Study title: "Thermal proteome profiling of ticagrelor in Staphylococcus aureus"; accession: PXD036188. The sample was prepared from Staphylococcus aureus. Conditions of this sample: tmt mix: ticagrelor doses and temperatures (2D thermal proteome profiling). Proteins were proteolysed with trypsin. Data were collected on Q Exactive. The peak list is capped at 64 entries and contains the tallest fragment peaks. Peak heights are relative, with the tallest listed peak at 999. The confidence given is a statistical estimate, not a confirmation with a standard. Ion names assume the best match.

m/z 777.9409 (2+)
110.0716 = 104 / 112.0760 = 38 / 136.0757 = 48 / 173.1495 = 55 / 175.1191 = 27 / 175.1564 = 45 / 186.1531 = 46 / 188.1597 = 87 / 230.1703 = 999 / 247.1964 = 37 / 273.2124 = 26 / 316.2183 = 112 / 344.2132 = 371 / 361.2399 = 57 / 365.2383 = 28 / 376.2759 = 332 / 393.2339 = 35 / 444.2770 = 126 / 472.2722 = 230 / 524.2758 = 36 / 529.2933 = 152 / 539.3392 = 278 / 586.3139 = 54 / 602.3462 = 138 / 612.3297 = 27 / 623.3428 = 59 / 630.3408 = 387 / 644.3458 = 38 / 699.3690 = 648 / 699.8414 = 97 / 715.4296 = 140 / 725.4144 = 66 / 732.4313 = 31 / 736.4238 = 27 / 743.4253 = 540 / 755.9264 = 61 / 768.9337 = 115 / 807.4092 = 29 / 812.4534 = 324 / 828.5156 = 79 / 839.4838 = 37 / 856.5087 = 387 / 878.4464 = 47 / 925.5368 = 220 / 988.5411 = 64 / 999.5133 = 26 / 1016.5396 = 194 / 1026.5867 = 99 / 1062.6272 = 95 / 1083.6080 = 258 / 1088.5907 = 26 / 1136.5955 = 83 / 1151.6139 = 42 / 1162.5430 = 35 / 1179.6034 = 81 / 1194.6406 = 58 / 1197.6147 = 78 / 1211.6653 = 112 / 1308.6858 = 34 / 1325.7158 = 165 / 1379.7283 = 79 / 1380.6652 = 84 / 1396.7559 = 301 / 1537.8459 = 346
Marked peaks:
376.2759: y1
539.3392: y2
699.3690: y3
812.4534: y4
925.5368: y5
1026.5867: y6
1083.6080: y7
1211.6653: y8
344.2132: b1
472.2722: b2
529.2933: b3
630.3408: b4
743.4253: b5
856.5087: b6
1016.5396: b7
1179.6034: b8
1194.6406: y8-NH3
612.3297: b4-H2O
725.4144: b5-H2O
839.4838: b6-NH3
999.5133: b7-NH3
316.2183: a1
444.2770: a2
602.3462: a4
715.4296: a5
828.5156: a6
988.5411: a7
1151.6139: a8
768.9337: p-H2O(2+)
136.0757: imm Y
230.1703: cleaved tag
ID: [TMT6plex]-NQGTLIC[Carbamidomethyl]YK[TMT6plex]
Match probability: 99%
PTMs: a TMT 6/10/11-plex tag on the N-terminus, carbamidomethylation on C7 and a TMT 6/10/11-plex tag on K9
Theoretical neutral mass: 1553.8641 Da
Precursor mass error: +2.0 ppm
Matched intensity: 74%
From protein: Sensor protein kinase HptS (hptS, Q99WZ9)
Protein positions: 500-508
Protein's organism: Staphylococcus aureus